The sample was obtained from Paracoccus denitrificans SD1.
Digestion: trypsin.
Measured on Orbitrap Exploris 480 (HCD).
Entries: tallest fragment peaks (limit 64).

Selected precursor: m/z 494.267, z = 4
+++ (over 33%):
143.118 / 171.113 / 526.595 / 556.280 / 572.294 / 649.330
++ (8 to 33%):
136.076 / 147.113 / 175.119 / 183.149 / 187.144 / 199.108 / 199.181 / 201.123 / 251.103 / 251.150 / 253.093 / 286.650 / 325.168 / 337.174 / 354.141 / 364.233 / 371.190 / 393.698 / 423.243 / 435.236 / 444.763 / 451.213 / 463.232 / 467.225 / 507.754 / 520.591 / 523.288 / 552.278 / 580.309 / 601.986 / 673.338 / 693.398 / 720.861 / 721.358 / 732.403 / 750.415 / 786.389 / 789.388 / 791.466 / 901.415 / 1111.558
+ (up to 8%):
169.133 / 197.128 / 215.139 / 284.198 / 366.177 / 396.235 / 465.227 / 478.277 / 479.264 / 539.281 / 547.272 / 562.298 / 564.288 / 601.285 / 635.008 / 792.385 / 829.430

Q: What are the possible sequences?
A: AVLIHDTIPLDHPEFTR
Match confidence: 0.99
Runners-up: none

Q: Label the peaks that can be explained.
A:
143.118: a2
171.113: b2
175.119: y1
187.144: int TI-CO
197.128: int TI-H2O
215.139: int TI
251.150: int IH
253.093: int HD
284.198: b3
325.168: y5²⁺
354.141: int HDT
364.233: int LIH
366.177: int IHD
371.190: y9³⁺
393.698: y6²⁺
451.213: y7²⁺
463.232: int PLDH
467.225: int IHDT
479.264: int LIHD
507.754: y8²⁺
526.595: y13³⁺
547.272: y9-H2O²⁺
552.278: y4
556.280: y9²⁺
564.288: y14³⁺
601.986: y15³⁺
635.008: y16³⁺
649.330: y5
720.861: y12²⁺
721.358: y12²⁺ 13C
732.403: b7-H2O
750.415: b7
786.389: y6
789.388: y13²⁺
901.415: y7
1111.558: y9

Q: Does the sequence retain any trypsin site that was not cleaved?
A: There are none.

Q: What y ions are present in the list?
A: y1, y4, y5, y6, y7, y8, y9, y12, y13, y14, y15 and y16.

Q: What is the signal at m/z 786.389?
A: The m/z 786.389 peak is y6, meaning the last 6 residues (HPEFTR), charge 1+.

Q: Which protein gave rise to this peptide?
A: Glycosyl transferase, group 1 (Pden_2295, A1B4E2), residues 147 to 163.